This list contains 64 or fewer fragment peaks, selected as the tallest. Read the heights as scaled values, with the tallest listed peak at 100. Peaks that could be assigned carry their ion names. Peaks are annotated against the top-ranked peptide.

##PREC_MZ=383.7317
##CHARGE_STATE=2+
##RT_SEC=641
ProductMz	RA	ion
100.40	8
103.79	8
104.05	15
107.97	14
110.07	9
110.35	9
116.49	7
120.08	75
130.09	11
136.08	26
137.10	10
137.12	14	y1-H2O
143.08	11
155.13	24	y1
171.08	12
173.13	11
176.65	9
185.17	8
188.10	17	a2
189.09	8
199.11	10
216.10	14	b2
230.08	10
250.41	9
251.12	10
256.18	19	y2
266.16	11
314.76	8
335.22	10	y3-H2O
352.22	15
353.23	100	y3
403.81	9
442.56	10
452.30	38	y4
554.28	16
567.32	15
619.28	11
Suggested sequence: NTVVPTK[Label:13C(6)15N(2)]
How sure: very strong, 99%
Close rivals: none found
Modifications: a heavy SILAC label on K7
Molecular formula: C27[13C]6H59N7[15N]2O11
Theoretical neutral mass: 765.4476 Da
Matched intensity: 38%
Species: Homo sapiens
Order not shown by the fragments: N1-T2

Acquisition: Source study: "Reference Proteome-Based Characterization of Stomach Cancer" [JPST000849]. The sample under study is from Homo sapiens. Experimental condition: strain: MKN-74; material: cells; health: stomach cancer; fraction: fraction 7. Proteins were subjected to digestion with trypsin. Acquired on Q Exactive with HCD.